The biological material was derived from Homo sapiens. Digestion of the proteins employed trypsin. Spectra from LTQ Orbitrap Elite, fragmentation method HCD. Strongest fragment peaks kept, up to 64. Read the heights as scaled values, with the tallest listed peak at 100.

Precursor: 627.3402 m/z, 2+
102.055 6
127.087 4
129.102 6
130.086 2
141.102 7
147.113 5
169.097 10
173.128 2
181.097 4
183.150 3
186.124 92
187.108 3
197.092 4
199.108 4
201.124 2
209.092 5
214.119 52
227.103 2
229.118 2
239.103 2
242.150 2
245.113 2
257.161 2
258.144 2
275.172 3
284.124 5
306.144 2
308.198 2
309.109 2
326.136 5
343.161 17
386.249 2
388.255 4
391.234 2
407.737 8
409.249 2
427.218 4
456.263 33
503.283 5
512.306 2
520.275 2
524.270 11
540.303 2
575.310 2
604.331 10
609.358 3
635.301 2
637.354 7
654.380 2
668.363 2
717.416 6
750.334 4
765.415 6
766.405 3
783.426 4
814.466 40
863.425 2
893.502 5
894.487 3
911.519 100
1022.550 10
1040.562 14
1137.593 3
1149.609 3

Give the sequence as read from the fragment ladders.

Precursor at m/z 627.3402 and 2+, hence neutral mass 1252.666 Da.

y series, C-terminal residue first, counted from water plus a proton (19.018):
y1 147.113: +128.095 = K
y2 275.172: +128.059 = Q
y3 388.255: +113.083 = L/I
y4 503.283: +115.028 = D
y5 604.331: +101.048 = T
y6 717.416: +113.085 = L/I
y7 814.466: +97.050 = P
y8 911.519: +97.053 = P
y9 1040.562: +129.043 = E
Interval from the last y ion to the full peptide (MH+): 213.11 = a mass that would fit G + R, or N + V

From a start of one proton (1.007), the b ions read from the N-terminal end:
b2 214.119: +213.112 = a mass that would fit G + R, or N + V
b3 343.161: +129.042 = E

Putting the steps together: (213.112 Da)EPPLTDLQK. This is not a full sequence. L stands for leucine or isoleucine, which have the same mass.

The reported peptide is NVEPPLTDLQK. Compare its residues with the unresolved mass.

213.112 = NV (calculated 213.111)
The peptide's calculated mass is 1252.666 Da.

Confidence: very strong, 99%
Interpreted peaks: 147.113 y1 +K, 275.172 y2 +Q, 388.255 y3 +L, 503.283 y4 +D, 604.331 y5 +T, 717.416 y6 +L, 814.466 y7 +P, 407.737 y7^2, 911.519 y8 +P, 456.263 y8^2, 1040.562 y9 +E, 214.119 b2 +NV, 343.161 b3 +E, 129.102 y1-H2O, 130.086 y1-NH3, 257.161 y2-H2O, 258.144 y2-NH3, 893.502 y8-H2O, 894.487 y8-NH3, 1022.550 y9-H2O, 197.092 b2-NH3, 326.136 b3-NH3, 186.124 a2, 199.108 int. EP-CO, 201.124 int. VE-CO, 209.092 int. EP-H2O, 227.103 int. EP, 229.118 int. VE, 242.150 int. LQ, 308.198 int. PPL, 427.218 int. PLTD, 524.270 int. PPLTD, 540.303 int. PLTDL, 637.354 int. PPLTDL, 668.363 int. PLTDLQ, 102.055 immonium E